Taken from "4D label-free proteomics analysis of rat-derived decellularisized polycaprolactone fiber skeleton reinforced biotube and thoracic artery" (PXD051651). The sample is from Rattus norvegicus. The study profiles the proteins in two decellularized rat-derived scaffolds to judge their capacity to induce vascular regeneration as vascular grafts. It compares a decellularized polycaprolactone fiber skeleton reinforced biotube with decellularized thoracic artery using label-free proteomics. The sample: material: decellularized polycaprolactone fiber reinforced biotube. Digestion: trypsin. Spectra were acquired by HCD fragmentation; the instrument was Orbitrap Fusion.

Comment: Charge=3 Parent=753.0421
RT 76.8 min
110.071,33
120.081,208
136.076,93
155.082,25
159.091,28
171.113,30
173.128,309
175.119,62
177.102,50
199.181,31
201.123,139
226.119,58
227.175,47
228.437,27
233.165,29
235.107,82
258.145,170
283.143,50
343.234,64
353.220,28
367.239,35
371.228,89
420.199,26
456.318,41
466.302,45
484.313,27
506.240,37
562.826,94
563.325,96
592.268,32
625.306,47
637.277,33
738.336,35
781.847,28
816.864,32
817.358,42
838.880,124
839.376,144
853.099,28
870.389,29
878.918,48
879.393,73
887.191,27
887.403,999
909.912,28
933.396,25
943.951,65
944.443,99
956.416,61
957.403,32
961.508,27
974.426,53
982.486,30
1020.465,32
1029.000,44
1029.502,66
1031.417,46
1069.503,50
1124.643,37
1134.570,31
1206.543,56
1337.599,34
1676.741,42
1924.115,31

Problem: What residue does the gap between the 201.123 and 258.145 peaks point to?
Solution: Observed 57.022, residue mass 57.021, matched to glycine (G).

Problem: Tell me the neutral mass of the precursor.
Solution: 2256.104 Da; that is (m/z − 1.00728) times 3.

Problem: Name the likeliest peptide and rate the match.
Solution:
  TVGLLPPQNMHISDEWYTR, confident

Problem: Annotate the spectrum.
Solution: 110.071: H immonium, 136.076: Y immonium, 159.091: W immonium, 171.113: internal GL, 173.128: a2, 175.119: y1, 199.181: internal LL-CO, 201.123: b2, 226.119: internal PQ, 227.175: internal LL, 258.145: b3, 343.234: a4, 353.220: b4-H2O, 371.228: b4, 456.318: a5, 466.302: b5-H2O, 484.313: b5, 625.306: y4, 781.847: y12-NH3(2+), 838.880: y13(2+), 839.376: y13(2+) 13C, 887.403: y14(2+), 943.951: y15(2+), 956.416: y7, 1029.000: y17(2+), 1029.502: y17(2+) 13C, 1069.503: y8, 1206.543: y9, 1337.599: y10, 1676.741: y13

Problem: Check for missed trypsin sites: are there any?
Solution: No missed sites.

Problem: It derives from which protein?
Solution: Collagen type XII alpha 1 chain (Col12a1, A0A0G2KAJ7), residues 2114 to 2132.

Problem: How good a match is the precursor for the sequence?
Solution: The error is +2.1 ppm, given a calculated m/z of 753.0405.